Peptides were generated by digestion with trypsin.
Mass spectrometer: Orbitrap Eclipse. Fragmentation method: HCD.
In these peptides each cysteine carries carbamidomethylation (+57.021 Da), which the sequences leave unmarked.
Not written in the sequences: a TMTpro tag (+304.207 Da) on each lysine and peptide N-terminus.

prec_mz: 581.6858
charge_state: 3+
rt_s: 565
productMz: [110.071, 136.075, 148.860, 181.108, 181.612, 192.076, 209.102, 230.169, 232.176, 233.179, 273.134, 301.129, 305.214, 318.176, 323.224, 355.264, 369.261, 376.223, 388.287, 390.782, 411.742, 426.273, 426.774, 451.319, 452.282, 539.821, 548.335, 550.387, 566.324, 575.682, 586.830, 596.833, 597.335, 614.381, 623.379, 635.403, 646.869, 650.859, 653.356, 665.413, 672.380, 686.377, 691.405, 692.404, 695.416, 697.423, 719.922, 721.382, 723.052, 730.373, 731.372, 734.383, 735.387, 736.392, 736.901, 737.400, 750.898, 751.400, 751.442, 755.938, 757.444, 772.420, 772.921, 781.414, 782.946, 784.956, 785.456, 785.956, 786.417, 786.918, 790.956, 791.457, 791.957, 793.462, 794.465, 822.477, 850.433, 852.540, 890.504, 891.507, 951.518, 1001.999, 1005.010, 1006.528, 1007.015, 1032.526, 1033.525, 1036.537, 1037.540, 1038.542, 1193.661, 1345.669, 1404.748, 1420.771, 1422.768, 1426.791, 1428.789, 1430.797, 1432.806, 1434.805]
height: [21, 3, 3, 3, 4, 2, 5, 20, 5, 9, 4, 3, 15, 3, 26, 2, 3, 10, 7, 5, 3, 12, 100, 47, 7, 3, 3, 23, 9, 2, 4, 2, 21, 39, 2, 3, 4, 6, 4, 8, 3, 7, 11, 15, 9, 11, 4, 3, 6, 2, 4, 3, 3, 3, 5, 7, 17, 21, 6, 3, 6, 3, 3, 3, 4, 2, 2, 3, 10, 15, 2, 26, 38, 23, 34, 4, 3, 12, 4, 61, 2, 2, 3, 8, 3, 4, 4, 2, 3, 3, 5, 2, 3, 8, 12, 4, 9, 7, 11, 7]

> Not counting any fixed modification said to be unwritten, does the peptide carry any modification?
Modifications to report: none.

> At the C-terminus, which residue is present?
K, lysine.

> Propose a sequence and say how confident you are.
KDPEDVK
Confidence: 0.99

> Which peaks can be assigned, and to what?
305.214 (intact tag), 369.261 (b1++), 426.774 (b2++), 451.319 (y1), 539.821 (b4++), 550.387 (y2), 575.682 (p-H2O+++), 597.335 (b5++), 646.869 (b6++), 665.413 (y3), 852.540 (b2), 891.507 (y5), 1006.528 (y6), 1193.661 (b5)

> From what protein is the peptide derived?
Sorting nexin-15 (SNX15, Q9NRS6), residues 38 to 44.